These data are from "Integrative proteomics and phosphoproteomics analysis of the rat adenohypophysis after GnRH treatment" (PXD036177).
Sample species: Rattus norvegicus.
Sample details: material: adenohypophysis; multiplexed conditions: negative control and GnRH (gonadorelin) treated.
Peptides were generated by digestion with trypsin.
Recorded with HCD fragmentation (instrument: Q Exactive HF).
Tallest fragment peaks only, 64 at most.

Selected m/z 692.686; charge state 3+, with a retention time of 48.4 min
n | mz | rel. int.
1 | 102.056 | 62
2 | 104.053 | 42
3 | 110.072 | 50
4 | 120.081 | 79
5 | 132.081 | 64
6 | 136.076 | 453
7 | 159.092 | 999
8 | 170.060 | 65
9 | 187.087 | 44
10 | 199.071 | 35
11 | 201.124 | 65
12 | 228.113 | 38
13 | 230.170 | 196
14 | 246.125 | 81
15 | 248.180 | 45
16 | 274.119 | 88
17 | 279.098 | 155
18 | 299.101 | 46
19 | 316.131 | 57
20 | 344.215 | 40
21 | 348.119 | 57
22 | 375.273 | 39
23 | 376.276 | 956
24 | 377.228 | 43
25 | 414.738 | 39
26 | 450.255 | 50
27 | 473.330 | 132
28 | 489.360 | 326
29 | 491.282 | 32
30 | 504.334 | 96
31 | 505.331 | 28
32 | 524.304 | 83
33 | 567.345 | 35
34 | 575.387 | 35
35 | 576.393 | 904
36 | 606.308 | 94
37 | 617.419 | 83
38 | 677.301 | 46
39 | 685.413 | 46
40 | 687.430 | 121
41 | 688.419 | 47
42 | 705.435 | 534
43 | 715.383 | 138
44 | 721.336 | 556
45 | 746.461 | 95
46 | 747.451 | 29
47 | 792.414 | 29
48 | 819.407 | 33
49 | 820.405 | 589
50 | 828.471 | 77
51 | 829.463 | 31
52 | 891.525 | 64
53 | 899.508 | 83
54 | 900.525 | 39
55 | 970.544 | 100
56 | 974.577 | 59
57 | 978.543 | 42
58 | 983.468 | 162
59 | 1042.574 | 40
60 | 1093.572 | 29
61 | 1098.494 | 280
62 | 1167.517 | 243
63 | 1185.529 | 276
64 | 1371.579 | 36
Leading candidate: (tmt)-NFDDVYDSWESIK(tmt)
ID confidence: 99%
Mods: a TMT 6/10/11-plex tag on the N-terminus and a TMT 6/10/11-plex tag on K13
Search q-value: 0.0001
Protein match: Alpha-galactosidase (Gla, A0ABK0LNX9)
Location: 230-242
Organism: Rattus norvegicus
Measured neutral mass: 2075.036 Da
Assignments:
mz,ion
159.092,imm(W)
376.276,y1
576.393,y3
820.405,b5
721.336,b4
705.435,y4
136.076,imm(Y)
489.360,y2
1098.494,b7
1185.529,b8
1167.517,b8-H2O
230.170,tag ion
983.468,b6
279.098,internal YD
687.430,y4-H2O
606.308,b3
274.119,internal SW
246.125,internal SW-CO
120.081,imm(F)
201.124,internal SI
102.056,imm(E)
316.131,internal WE
978.543,y6
344.215,b1
491.282,b2
1093.572,y7
792.414,a5